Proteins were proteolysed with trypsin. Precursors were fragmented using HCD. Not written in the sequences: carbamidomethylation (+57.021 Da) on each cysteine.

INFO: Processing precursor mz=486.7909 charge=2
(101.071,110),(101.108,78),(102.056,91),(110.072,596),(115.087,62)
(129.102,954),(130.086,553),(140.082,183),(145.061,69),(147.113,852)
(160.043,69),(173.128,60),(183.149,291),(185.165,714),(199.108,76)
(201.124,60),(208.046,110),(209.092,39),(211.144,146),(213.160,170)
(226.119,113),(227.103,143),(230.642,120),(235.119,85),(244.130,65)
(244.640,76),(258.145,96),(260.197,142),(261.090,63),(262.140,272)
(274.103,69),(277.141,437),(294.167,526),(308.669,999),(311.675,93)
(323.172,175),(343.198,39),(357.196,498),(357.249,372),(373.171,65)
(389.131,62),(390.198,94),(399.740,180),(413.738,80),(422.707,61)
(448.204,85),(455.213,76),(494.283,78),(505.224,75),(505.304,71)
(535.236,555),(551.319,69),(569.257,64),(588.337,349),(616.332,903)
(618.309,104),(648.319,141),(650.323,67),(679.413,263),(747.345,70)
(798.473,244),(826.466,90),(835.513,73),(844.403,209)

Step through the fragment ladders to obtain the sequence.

With m/z 486.7909 and charge 2+, the precursor has a neutral mass of 971.567 Da.

y-ion series, C-terminus onward, starting at 19.018 (water plus a proton):
y1 147.113: +128.095 = K
y2 260.197: +113.084 = L/I
y3 357.249: +97.052 = P
y(n) 679.413: +322.164 = a gap, left open
y(n) 835.513: +156.100 = R
From the last y ion to the whole peptide (MH+): 137.06 = H

b series (read from the N-terminus; start 1.007, a proton):
b2 294.167: +293.160 = possibly H + R
b(n) 616.332: +322.165 = a gap, left open
b(n) 826.466: +210.134 = possibly L/I + P
The whole peptide (MH+ - H2O) lies 128.10 above the last b ion, matching K

These steps get as far as HR<322.165>PLK, leaving the gaps open. Read L as L or I.

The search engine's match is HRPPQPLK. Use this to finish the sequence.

The gap of 322.165 is PPQ, calculated 322.164.
Total: 971.566 Da calculated, 971.567 Da from the precursor.

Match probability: 99%
Matched peaks:
imm Q	101.071
imm K	101.108
imm H	110.072
y1-H2O	129.102
y1-NH3	130.086
y1	147.113
int. PL-CO	183.149
int. PL	211.144
int. PQ	226.119
b4++	244.640
y2	260.197
b2-NH3	277.141
b2	294.167
b5++	308.669
int. PPQ	323.172
b6++	357.196
y3	357.249
b7++	413.738
a5	588.337
b5	616.332
y6	679.413
a7	798.473
b7	826.466
y7	835.513